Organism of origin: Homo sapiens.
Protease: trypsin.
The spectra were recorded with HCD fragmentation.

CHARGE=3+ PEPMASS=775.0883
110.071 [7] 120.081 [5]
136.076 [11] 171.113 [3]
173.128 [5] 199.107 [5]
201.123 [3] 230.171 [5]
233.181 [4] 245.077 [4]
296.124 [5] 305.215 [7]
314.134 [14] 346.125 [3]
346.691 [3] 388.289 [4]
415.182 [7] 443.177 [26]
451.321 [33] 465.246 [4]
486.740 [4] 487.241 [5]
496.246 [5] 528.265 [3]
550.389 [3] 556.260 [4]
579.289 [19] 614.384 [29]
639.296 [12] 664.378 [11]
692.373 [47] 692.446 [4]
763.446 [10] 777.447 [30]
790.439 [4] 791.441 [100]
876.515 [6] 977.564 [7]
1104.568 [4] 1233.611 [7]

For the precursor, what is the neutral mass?
2322.243 Da, calculated as (m/z − 1.00728) × 3.

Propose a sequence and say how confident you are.
[+304.2071]-C[+57.0215]NLVPTDEITVYYK[+304.2071]
Assignment confidence: 99%

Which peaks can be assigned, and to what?
136.076 imm. Y, 171.113 int PT-CO, 173.128 int TV-CO, 199.107 int PT, 201.123 int TV, 245.077 int DE, 296.124 int PTD-H2O, 305.215 cleaved tag, 314.134 int PTD, 346.125 int TDE, 443.177 int PTDE, 451.321 y1, 465.246 b1, 556.260 int PTDEI, 579.289 b2, 614.384 y2, 664.378 a3, 692.373 b3, 763.446 a4, 777.447 y3, 791.441 b4, 876.515 y4, 977.564 y5, 1104.568 b7, 1233.611 b8